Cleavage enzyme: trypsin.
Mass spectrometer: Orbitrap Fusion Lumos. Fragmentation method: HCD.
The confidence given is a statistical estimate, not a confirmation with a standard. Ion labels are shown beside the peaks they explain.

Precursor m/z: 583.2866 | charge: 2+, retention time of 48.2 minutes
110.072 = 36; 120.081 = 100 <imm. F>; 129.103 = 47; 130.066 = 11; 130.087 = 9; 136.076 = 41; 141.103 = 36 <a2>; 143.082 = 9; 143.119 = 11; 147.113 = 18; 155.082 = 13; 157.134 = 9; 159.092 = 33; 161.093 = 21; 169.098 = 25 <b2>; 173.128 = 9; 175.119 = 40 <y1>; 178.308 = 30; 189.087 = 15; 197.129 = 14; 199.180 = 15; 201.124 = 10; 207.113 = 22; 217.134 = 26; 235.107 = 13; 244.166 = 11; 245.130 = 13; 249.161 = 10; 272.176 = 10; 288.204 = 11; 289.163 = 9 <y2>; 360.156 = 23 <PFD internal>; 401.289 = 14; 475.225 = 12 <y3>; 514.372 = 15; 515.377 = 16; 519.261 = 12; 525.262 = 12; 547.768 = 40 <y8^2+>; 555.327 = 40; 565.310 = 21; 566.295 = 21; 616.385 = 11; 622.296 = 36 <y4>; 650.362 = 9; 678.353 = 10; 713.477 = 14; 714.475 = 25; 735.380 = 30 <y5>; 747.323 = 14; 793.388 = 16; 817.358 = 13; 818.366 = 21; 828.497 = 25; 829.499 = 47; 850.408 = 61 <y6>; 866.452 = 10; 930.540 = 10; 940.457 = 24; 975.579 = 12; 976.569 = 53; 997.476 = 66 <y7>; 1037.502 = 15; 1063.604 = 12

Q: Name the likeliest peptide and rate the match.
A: APFDLFE[Carbamidomethyl]NR
Conf.: very likely

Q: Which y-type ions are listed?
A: y1, y2, y3, y4, y5, y6, y7 and y8.